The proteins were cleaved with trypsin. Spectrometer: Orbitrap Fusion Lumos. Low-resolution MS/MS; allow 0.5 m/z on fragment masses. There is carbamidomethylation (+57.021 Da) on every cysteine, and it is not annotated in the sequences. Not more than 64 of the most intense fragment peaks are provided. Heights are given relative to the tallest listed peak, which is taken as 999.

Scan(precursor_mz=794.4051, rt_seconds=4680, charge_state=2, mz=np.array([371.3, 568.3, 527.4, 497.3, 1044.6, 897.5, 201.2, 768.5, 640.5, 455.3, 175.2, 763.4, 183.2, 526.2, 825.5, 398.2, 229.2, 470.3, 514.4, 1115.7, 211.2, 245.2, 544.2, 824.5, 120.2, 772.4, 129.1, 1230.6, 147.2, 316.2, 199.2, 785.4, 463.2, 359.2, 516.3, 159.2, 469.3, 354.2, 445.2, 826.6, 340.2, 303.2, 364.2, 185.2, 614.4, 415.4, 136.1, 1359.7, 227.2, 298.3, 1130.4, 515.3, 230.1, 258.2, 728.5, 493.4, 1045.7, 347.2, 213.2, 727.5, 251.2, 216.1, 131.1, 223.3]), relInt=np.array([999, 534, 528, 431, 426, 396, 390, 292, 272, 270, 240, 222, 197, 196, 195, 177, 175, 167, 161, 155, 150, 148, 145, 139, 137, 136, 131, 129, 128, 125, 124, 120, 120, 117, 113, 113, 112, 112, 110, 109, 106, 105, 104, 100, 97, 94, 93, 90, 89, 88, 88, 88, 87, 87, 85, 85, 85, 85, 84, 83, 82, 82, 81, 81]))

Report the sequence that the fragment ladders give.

The neutral mass of the precursor (m/z 794.4051, 2+) is 1586.796 Da.

Take water plus a proton (19.018) as the start and read the y series from the C-terminus:
y1 175.2: +156.2 = R
y3 371.3: +196.1 = possibly P + V (order not shown)
y4 470.3: +99.0 = V
y5 527.4: +57.1 = G
y6 640.5: +113.1 = L/I
y7 768.5: +128.0 = K/Q
y8 897.5: +129.0 = E
y9 1044.6: +147.1 = F
y10 1115.7: +71.1 = A
y11 1230.6: +114.9 = D
y12 1359.7: +129.1 = E
Intact peptide (MH+) less the final y ion: 228.1 = possibly D + L/I, or E + V, or M + P, or N + N (order not shown)

b ladder from the N-terminus, baseline proton = 1.007:
b2 229.2: +228.2 = possibly D + L/I, or E + V, or M + P, or N + N (order not shown)
b? 544.2: +315.0 = possibly E + W (order not shown)

So far the sequence reads [228.2]EDAFE(K/Q)LGV[196.1]R, with masses in place of the unread parts. Mass does not tell L from I, so L stands for either.

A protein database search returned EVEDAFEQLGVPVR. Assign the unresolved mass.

The gap of 228.2 is EV, calculated 228.111.
The gap of 196.1 is PV, calculated 196.121.
Whole peptide: calculated 1586.794 Da, measured 1586.796.

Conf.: 99%
Interpreted peaks: immonium F (120.2), y1 (175.2), a2 (201.2), b2-H2O (211.2), b2 (229.2), b3-H2O (340.2), y3-NH3 (354.2), y3 (371.3), a4 (445.2), b4-H2O (455.3), y4 (470.3), a5 (516.3), b5-H2O (526.2), y5 (527.4), b5 (544.2), y6 (640.5), y7 (768.5), precursor-H2O^2 (785.4), y8 (897.5), y9 (1044.6), y9 13C (1045.7), y10 (1115.7), y11 (1230.6), y12 (1359.7)